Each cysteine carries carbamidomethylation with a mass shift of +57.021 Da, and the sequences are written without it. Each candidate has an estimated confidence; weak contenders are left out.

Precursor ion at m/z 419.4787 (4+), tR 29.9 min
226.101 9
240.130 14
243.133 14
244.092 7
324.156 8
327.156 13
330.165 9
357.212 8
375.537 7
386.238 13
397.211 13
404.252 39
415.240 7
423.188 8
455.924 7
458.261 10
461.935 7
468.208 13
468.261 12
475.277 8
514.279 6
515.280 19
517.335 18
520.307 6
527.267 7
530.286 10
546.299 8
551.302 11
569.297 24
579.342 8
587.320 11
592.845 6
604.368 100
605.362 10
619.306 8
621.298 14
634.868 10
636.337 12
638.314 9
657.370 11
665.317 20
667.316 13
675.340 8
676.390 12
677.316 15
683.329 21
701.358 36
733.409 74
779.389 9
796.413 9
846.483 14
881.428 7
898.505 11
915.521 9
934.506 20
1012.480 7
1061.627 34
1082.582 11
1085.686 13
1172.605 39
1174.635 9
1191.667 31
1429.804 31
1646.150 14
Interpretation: GAENLEKSLESLKEK
ID confidence: very likely
Chemical formula: C71H123N19O27 | Theoretical neutral mass: 1673.8836 Da | Mass error: +1.3 ppm | Matched intensity: 37% | Neutral mass: 1673.886 Da | Residues the ladder does not order: G1-E6, K7-S8, K13-K15
Fragment annotation: 330.165 [internal-SLE], 386.238 [y(3)-18], 404.252 [y(3)], 415.240 [y(7)-17^2], 458.261 [y(8)-18^2], 468.208 [b(5)-17], 517.335 [y(4)], 527.267 [b(10)-18^2], 587.320 [y(10)-17^2], 604.368 [y(5)], 636.337 [b(12)^2], 733.409 [y(6)], 846.483 [y(7)], 915.521 [y(8)-18], 1061.627 [y(9)]

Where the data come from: Sample: Flavobacterium johnsoniae. enzyme=trypsin. Recorded on timsTOF Pro.